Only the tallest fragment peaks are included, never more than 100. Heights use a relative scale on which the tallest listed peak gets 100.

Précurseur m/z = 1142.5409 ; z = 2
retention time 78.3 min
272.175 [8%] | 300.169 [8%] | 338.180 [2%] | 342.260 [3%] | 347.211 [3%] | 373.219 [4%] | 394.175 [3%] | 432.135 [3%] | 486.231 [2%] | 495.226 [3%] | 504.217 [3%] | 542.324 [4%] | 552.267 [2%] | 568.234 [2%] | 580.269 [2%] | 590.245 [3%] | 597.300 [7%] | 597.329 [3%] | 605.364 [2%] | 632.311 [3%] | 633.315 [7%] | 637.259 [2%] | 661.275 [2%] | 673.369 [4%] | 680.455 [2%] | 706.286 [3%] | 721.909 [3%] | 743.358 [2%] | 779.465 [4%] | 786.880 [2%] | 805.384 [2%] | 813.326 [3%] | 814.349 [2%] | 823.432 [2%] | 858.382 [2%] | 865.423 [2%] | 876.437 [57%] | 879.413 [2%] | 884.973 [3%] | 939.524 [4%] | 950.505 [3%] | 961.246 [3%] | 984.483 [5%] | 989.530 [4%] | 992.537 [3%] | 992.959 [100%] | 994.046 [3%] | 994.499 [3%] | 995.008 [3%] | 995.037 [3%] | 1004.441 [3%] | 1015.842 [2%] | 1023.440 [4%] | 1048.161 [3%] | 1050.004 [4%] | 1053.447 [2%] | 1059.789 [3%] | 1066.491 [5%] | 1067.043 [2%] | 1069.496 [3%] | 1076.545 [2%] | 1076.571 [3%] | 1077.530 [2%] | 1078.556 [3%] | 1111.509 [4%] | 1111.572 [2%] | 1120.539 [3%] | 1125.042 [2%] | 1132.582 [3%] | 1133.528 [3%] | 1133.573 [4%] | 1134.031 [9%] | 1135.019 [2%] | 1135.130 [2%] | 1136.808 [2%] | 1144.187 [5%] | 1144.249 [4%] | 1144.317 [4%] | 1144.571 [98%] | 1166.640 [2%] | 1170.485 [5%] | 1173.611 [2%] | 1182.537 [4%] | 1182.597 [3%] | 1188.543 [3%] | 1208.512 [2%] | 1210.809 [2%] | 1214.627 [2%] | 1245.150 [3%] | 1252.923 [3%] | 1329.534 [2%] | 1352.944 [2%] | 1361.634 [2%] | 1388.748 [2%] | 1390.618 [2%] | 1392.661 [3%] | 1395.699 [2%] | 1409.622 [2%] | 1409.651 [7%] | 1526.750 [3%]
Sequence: WLPAEYEDGFSLPFGW(ox)TPR 70%
Precursor neutral mass: 2283.067 Da
Peaks accounted for:
  272.175 y2+
  373.219 y3+
  632.311 y5+
  876.437 y7+
  989.530 y8+
  1076.545 y9+
  992.959 y17++
  300.169 b2+
  597.300 b5+
  1004.441 b8+
  1208.512 b10+
  1390.618 b12-H2O+
  1133.528 precursor-H2O++
  1134.031 precursor-NH3++
  590.245 int. PAEYE

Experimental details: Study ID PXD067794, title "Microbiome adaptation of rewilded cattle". organism=Bos taurus. Conditions of this sample: material: feces; setting: rewilded free-ranging herd, forest and coastal foraging; extract: microbial cell protein, in-gel tryptic digest. Proteolytic enzyme: trypsin. The experiment used timsTOF Pro as its mass spectrometer.